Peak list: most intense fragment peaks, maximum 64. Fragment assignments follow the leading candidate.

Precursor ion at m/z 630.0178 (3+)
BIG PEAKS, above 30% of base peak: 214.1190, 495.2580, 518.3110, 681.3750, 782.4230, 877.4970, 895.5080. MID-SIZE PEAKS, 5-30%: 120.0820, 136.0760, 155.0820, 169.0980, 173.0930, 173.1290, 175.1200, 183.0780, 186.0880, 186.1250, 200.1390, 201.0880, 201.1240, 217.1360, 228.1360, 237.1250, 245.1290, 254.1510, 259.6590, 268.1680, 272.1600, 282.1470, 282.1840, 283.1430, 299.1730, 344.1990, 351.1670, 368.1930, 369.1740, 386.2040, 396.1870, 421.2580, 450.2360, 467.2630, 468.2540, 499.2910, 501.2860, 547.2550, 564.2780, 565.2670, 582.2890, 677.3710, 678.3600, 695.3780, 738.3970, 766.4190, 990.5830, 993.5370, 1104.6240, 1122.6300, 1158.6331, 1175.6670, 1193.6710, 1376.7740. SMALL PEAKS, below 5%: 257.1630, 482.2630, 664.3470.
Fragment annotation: none made
Interpretation: unknown
Measured neutral mass: 1887.032 Da

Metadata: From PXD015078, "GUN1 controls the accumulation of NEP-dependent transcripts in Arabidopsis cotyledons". The sample derives from Arabidopsis thaliana. Sample details: strain: Col-0; genotype: wild type; material: seedlings (cotyledons); treatment: none (no lincomycin); time: 6 days after sowing; extract: soluble protein fraction. Protease used: trypsin. MS instrument: Q Exactive.